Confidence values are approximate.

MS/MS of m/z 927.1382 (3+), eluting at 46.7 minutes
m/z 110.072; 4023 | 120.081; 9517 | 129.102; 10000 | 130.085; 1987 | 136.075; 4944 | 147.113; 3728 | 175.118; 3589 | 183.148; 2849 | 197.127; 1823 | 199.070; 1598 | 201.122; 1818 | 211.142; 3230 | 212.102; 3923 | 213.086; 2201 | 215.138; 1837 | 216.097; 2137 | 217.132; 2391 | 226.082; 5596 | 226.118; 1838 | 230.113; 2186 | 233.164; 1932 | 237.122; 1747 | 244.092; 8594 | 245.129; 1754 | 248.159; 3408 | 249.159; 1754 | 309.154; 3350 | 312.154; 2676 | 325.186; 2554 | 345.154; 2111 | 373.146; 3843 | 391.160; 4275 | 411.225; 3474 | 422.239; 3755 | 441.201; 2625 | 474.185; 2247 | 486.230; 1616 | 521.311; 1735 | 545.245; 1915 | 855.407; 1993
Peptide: ENFLMGKNNPPNLVTQEDLTIYTK
Match probability: 60%
Precursor neutral mass: 2778.393 Da
Interpreted peaks: 120.08: immonium F; 129.10: y1-H2O; 130.09: y1-NH3; 136.08: immonium Y; 147.11: y1; 197.13: int. LT-H2O; 201.12: int. VT; 212.10: int. NP; 215.14: int. LT; 216.10: a2; 226.08: b2-H2O; 230.11: int. TQ; 244.09: b2; 248.16: y2; 309.15: int. NPP; 325.19: int. PNL; 373.15: b3-H2O; 391.16: b3; 411.23: y3; 422.24: int. PPNL; 474.19: int. TQED; 486.23: b4-H2O; 521.31: int. PPNLV

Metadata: The experiment used HCD for fragmentation. No biological sample was used; the peptides were synthesised.